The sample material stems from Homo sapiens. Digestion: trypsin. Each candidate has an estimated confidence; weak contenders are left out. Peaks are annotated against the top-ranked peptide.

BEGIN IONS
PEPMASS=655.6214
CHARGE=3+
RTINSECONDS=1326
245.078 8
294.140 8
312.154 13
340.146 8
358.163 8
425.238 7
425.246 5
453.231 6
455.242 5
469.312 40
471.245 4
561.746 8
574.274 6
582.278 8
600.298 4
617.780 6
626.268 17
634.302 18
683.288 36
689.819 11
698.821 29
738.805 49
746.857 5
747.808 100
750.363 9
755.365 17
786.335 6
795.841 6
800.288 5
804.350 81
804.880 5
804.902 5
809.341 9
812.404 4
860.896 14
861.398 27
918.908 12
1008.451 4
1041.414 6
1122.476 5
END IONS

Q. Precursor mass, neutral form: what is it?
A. Using (m/z − 1.00728) × 3, the mass is 1963.842 Da.

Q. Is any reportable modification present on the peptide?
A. Yes. Present: phosphorylation on S12.

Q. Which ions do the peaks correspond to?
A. 469.31 is y4, 750.36 is y6, 1122.48 is y9, 561.75 is y9++, 626.27 is y10++, 683.29 is y11++, 747.81 is y12++, 804.35 is y13++, 860.90 is y14++, 245.08 is b2, 358.16 is b3, 471.25 is b4, 600.30 is b5, 861.40 is y7-NH3, 455.24 is y8-H3PO4++, 634.30 is y11-H3PO4++, 698.82 is y12-H3PO4++, 738.81 is y12-H2O++, 755.37 is y13-H3PO4++, 795.84 is y13-NH3++, 340.15 is b3-H2O, 453.23 is b4-H2O, 582.28 is b5-H2O

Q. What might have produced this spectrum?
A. EDILENEDEQNS(+79.97)PPKK
Reliability: 0.99
Close rivals: n/a

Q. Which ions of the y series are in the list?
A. y4, y6, y9, y10, y11, y12, y13 and y14.

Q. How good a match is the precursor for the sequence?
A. Compared with the calculated m/z (655.6210), the error amounts to +0.6 ppm.

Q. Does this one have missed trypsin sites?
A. The peptide has 1, after K15.

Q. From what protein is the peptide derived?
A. Sister chromatid cohesion protein PDS5 homolog B (PDS5B, Q9NTI5), residues 1272 to 1287.